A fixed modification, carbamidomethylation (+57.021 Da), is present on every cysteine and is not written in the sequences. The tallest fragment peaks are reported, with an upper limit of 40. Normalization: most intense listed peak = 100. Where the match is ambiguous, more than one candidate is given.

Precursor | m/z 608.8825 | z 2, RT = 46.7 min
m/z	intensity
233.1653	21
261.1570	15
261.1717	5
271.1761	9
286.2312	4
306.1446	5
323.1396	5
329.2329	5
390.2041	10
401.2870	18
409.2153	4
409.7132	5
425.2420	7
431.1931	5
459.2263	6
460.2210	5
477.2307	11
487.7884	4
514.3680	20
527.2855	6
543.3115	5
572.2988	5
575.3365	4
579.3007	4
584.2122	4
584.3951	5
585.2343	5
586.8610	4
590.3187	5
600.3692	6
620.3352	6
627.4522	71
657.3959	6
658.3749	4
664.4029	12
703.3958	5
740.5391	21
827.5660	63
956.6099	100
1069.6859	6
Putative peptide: FLESILLLLR
Probability: 99%
Other candidates: none found
PTMs: none
Chemical formula: C59H101N13O14
Share of listed intensity explained: 77%
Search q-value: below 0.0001
Observed mass: 1215.750 Da
Identified fragments:
233.17,a2+
261.16,b2+
271.18,y2-NH3+
390.20,b3+
401.29,y3+
459.23,b4-H2O+
477.23,b4+
514.37,y4+
572.30,b5-H2O+
590.32,b5+
600.37,precursor-NH3++
627.45,y5+
703.40,b6+
740.54,y6+
827.57,y7+
956.61,y8+
1069.69,y9+

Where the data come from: Taxonomy: Flavobacterium sp. F52. Sample conditions: strain: DSM2064 (UW101); material: whole cells; medium: minimal A medium with glucose. Digested with trypsin. For these measurements the instrument was Orbitrap Fusion.